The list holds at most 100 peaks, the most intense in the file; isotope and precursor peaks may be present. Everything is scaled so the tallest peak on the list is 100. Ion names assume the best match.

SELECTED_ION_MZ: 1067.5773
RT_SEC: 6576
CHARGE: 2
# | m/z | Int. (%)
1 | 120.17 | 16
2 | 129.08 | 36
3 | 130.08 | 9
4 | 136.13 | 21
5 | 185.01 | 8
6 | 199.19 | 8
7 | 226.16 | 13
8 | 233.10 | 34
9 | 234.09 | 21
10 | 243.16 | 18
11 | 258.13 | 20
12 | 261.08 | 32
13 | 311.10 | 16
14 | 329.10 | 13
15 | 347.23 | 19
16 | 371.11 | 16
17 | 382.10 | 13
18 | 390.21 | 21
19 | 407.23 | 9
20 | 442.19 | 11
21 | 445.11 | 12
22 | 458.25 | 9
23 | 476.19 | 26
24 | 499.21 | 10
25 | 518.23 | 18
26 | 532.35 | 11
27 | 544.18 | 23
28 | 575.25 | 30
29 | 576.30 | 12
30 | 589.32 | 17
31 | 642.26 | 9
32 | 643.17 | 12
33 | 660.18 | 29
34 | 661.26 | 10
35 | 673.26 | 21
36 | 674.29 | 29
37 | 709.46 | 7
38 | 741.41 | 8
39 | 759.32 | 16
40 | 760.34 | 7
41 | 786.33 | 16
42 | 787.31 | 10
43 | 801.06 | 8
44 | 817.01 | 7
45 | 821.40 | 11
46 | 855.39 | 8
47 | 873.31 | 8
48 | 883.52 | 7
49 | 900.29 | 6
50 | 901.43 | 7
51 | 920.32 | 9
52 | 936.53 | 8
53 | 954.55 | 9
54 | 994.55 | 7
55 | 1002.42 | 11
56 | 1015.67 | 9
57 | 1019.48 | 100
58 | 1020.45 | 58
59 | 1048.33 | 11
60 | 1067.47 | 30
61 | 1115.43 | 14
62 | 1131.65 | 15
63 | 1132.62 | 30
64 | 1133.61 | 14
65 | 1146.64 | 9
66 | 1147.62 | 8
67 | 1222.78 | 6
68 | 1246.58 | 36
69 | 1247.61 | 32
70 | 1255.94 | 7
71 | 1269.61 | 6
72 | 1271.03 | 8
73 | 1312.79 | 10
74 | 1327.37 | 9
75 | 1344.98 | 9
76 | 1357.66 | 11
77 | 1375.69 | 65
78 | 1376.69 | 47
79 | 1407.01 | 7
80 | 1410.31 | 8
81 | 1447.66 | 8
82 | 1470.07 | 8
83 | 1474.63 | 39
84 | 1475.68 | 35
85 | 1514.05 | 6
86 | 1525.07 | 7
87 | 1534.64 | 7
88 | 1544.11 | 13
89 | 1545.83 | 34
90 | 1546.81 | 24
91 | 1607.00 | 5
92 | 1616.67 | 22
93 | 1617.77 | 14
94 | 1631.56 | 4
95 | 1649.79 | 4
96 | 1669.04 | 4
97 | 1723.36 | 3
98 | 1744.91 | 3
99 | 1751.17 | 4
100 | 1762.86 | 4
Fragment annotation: 234.09: y2 +SK, 347.23: y3 +L, 476.19: y4 +E, 575.25: y5 +V, 674.29: y6 +V, 821.40: y7 +F, 1019.48: y9 +PT, 1132.62: y10 +L, 1246.58: y11 +N, 1375.69: y12 +E, 1474.63: y13 +V, 1545.83: y14 +A, 1616.67: y15 +A, 1744.91: y16 +Q, 261.08: b2 +FL, 390.21: b3 +E, 518.23: b4 +Q, 589.32: b5 +A, 660.18: b6 +A, 759.32: b7 +V, 1002.42: b9 +EN, 1115.43: b10 +L, 129.08: y1-18, 329.10: y3-18, 458.25: y4-18, 1357.66: y12-18, 243.16: b2-18, 642.26: b6-18, 643.17: b6-17, 741.41: b7-18, 233.10: a2, 576.30: y5 13C, 661.26: b6 13C, 760.34: b7 13C, 1020.45: y9 13C, 1133.61: y10 13C, 1247.61: y11 13C, 1376.69: y12 13C, 1475.68: y13 13C, 1546.81: y14 13C, 1617.77: y15 13C
Best candidate: FLEQAAVENLPTFVVELSK
Confidence in the match: 99%
Competing matches: none in contention
Modifications: none
Elemental formula: C99H156N22O30
Error: +2.0 ppm
Explained intensity: 64%
Bonds covered: 15 of 18
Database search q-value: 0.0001
Observed mass: 2133.140 Da
Residues whose order the peaks leave open: F1-L2, P11-T12, S18-K19

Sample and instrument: Origin (species): Xenopus laevis. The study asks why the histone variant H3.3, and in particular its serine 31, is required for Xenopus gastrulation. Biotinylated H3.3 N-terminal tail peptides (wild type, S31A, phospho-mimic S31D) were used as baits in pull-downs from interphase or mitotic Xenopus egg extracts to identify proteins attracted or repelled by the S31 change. For digestion, trypsin was used. The measurements used Orbitrap Fusion as the mass spectrometer and HCD for fragmentation. Fragment tolerance: 0.5 m/z.